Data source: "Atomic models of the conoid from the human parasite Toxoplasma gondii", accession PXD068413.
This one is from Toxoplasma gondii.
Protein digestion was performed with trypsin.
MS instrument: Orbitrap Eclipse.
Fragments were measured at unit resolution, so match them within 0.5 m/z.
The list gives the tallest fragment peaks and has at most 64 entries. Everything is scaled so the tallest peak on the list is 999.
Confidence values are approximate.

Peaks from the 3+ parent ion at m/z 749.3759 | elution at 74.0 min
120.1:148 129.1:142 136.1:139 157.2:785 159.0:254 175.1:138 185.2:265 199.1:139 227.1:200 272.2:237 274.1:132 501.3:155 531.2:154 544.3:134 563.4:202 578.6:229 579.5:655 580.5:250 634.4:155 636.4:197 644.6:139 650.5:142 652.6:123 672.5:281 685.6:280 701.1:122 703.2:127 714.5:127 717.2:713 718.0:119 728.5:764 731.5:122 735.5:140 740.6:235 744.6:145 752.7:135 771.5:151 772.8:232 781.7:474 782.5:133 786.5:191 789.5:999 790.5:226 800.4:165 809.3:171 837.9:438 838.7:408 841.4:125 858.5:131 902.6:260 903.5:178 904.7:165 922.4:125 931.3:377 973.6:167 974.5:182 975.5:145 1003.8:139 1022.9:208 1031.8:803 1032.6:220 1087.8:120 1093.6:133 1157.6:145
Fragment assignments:
| m/z | ion |
|---|---|
| 175.1 | y1+ |
| 272.2 | y2+ |
| 563.4 | y4+ |
| 789.5 | y6+ |
| 902.6 | y7+ |
| 973.6 | y8+ |
| 1087.8 | y9+ |
| 717.2 | y12++ |
| 781.7 | y13++ |
| 837.9 | y14++ |
| 931.3 | y15++ |
| 974.5 | y16++ |
| 1031.8 | y18++ |
| 185.2 | b2+ |
| 685.6 | b7+ |
| 786.5 | a8+ |
| 157.2 | a2+ or y1-H2O+ |
| 544.3 | a6+ or y9++ |
| 136.1 | immonium Y |
| 159.0 | immonium W |
| 790.5 | y6+ iso1 |
| 903.5 | y7+ iso1 |
Top candidate: ALGGSWLEDETNALPEKYPR
Probability: 99%
Not ruled out: none
Elemental formula: C100H152N26O33
Error: +1.9 ppm
Bonds covered: 13 of 19
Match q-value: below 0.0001
Protein: PP-loop family protein (TGME49_215100, S8EZD0)
Species: Toxoplasma gondii
Order not fixed by the main ion series: A1-L2, D9-T11, P15-E16, K17-Y18